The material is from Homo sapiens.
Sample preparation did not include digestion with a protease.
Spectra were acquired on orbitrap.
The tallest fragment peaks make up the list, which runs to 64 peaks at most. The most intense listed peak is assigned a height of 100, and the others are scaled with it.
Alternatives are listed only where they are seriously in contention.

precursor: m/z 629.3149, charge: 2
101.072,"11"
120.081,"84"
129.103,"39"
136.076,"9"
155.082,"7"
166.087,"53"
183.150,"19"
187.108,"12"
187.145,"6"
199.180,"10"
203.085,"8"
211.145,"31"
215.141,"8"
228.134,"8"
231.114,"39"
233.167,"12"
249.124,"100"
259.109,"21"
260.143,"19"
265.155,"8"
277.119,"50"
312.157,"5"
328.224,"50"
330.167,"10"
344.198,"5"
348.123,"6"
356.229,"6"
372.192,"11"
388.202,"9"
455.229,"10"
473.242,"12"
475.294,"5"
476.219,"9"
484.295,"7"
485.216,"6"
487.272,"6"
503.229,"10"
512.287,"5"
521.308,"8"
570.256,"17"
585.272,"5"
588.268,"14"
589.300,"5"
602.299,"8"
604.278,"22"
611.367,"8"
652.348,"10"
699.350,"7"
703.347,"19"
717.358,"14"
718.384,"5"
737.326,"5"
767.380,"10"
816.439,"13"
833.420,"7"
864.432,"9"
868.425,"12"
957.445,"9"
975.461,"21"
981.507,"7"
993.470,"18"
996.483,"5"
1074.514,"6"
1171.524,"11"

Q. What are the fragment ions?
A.
166.087	y1
265.155	y2
521.308	y4
652.348	y5
767.380	y6
868.425	y7
981.507	y8
277.119	b2
737.326	b6
993.470	b8
259.109	b2-18
372.192	b3-18
473.242	b4-18
588.268	b5-18
975.461	b8-18
249.124	a2
187.145	int LT-28
215.141	int LT
228.134	int QV
260.143	int MK
312.157	int LTD-18
330.167	int LTD
348.123	int TDM
356.229	int KQV
388.202	int MKQ
476.219	int TDMK
487.272	int MKQV
503.229	int DMKQ
101.072	imm. Q
120.081	imm. F

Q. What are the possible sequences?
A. EFLTDMKQVF
Estimated probability: 0.99
Alternatives: nothing close

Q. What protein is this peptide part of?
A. Tyrosine-protein kinase BAZ1B (BAZ1B, Q9UIG0), residues 1403 to 1412.